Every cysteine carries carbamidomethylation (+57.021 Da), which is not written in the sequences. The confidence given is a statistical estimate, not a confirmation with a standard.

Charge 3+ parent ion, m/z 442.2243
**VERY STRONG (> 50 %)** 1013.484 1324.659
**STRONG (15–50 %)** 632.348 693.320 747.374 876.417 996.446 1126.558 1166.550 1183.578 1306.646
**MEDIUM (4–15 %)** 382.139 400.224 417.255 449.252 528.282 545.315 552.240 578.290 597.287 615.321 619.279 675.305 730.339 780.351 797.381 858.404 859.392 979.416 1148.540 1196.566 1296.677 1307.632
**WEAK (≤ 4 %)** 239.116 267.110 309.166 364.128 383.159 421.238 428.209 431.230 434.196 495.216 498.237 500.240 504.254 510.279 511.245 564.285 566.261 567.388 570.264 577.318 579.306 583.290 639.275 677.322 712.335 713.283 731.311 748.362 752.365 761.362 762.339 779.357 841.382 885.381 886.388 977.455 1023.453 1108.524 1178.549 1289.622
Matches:
1) (+27.99)-LGIHEDSQNRK, 90%
PTMs: formylation on the N-terminus
Elemental formula: C54H89N19O20
Calculated monoisotopic mass: 1323.6531 Da
Intensity explained: 75%
Residues whose order the peaks leave open: N9-R10
Peak annotations:
m/z 239.116: int(HE-CO)
m/z 267.110: int(HE)
m/z 417.255: y3
m/z 449.252: b4
m/z 495.216: int(IHED)
m/z 498.237: y8-H2O^2
m/z 528.282: y4-NH3
m/z 545.315: y4
m/z 578.290: b5
m/z 583.290: y10-H2O^2
m/z 615.321: y5-NH3
m/z 632.348: y5
m/z 675.305: b6-H2O
m/z 693.320: b6
m/z 730.339: y6-NH3
m/z 747.374: y6
m/z 762.339: b7-H2O
m/z 780.351: b7
m/z 858.404: y7-H2O
m/z 859.392: y7-NH3
m/z 876.417: y7
m/z 996.446: y8-NH3
m/z 1013.484: y8
m/z 1126.558: y9
m/z 1166.550: y10-NH3
m/z 1178.549: b10
m/z 1183.578: y10
m/z 1324.659: prec

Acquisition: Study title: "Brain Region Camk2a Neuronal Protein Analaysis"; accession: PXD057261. Taxonomy: Mus musculus. Conditions of this sample: extract: BONCAT-labelled protein enrichment (DBCO beads). The proteins had been digested by trypsin. The mass spectrometer used for acquisition was timsTOF Pro.